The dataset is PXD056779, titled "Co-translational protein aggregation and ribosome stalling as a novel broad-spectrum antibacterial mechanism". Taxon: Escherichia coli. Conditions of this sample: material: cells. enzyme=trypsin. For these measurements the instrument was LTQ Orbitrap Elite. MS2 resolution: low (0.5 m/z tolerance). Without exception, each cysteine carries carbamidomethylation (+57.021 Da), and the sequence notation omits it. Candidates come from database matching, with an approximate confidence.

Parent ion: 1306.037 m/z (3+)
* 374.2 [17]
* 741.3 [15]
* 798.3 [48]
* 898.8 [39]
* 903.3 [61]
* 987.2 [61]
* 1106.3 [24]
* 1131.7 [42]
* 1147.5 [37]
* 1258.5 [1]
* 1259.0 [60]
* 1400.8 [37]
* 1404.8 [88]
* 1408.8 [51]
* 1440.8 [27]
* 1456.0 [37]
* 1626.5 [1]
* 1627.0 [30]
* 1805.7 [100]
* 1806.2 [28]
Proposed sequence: (pyro)-QVYLNVGNFLLGVAALGLDAVPIEGFDAAILDAEFGLK
Conf.: about even, 60%
Other possibilities: none close
Observed mass: 3915.089 Da
Matched peaks:
- y11, 1147.5
- y15(2+), 798.3
- y17, 1805.7
- y25(2+), 1259.0
- b3, 374.2
- b10, 1131.7
- b13, 1400.8
- b29(2+), 1456.0
- b32(2+), 1627.0
- y29-H2O(2+), 1440.8